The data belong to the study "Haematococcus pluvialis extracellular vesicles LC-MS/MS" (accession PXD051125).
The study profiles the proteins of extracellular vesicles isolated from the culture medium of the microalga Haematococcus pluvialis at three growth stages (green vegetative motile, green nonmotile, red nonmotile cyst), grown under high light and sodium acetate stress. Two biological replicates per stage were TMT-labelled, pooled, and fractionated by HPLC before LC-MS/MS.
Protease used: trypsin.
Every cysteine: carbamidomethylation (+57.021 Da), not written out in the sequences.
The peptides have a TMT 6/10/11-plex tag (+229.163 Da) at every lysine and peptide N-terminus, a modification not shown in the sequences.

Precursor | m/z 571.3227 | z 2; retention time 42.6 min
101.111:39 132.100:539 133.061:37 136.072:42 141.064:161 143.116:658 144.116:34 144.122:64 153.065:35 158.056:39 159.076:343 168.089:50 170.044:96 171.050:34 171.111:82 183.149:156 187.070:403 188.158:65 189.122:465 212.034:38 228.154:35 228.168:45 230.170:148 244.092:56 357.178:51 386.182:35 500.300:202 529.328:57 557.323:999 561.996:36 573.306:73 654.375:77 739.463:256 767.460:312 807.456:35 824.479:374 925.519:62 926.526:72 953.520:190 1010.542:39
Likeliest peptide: VNGGPLGEGL (confidence 99%)
Modifications: only the fixed ones; Monoisotopic mass: 1140.6342 Da; Bonds covered: 7 of 9; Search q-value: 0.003
Ions assigned:
* 132.10 = y1+
* 159.08 = internal-GE-CO
* 171.11 = y2-H2O+
* 187.07 = internal-GE
* 189.12 = y2+
* 230.17 = cleaved tag
* 244.09 = internal-GEG
* 357.18 = y4-H2O+
* 500.30 = b3+
* 529.33 = a4+
* 557.32 = b4+
* 654.38 = b5+
* 739.46 = a6+
* 767.46 = b6+
* 807.46 = b7-NH3+
* 824.48 = b7+
* 953.52 = b8+
* 1010.54 = b9+